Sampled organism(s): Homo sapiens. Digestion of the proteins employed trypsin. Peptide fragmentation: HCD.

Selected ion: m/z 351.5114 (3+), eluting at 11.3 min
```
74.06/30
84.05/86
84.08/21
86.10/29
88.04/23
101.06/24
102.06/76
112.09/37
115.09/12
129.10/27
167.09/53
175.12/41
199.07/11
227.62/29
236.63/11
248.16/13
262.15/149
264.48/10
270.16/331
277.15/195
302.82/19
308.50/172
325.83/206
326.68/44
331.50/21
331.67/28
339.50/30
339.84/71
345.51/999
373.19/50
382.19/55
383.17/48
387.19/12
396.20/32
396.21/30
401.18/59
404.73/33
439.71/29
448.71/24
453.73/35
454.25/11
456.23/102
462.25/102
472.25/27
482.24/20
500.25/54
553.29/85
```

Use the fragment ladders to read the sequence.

The uncharged mass of the precursor at m/z 351.5114 (3+) is 1051.512 Da.

y series, reading in from the C-terminus, initial value water plus a proton (19.018):
y1 175.12: +156.10 = R
y2 262.15: +87.03 = S
y3 456.23: +194.08 = H(+57.02)
y4 553.29: +97.06 = P
Delta mass, final y ion to intact peptide (MH+): 499.23 = a gap, not read here

b-ion ladder, read starting at the N-terminus, from a single proton (1.007):
b? 401.18: +400.17 = a gap, not read here
b? 500.25: +99.07 = V

Sequence with mass gaps: {400.17}VPH(+57.02)SR.

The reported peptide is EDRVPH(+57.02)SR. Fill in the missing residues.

400.17 = EDR (calculated 400.171)
Calculated mass 1051.516 Da; observed 1051.512 Da.

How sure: 90%
What each peak is: 175.12 -> y1 | 262.15 -> y2 | 456.23 -> y3 | 553.29 -> y4 | 277.15 -> y4^2 | 326.68 -> y5^2 | 404.73 -> y6^2 | 270.16 -> y6^3 | 462.25 -> y7^2 | 308.50 -> y7^3 | 401.18 -> b3 | 500.25 -> b4 | 439.71 -> b7^2 | 453.73 -> y7-17^2 | 383.17 -> b3-18 | 482.24 -> b4-18 | 387.19 -> b6-18^2 | 102.06 -> a1 | 472.25 -> a4 | 345.51 -> precursor-18^3 | 84.05 -> immonium E-18 | 88.04 -> immonium D | 112.09 -> immonium R-17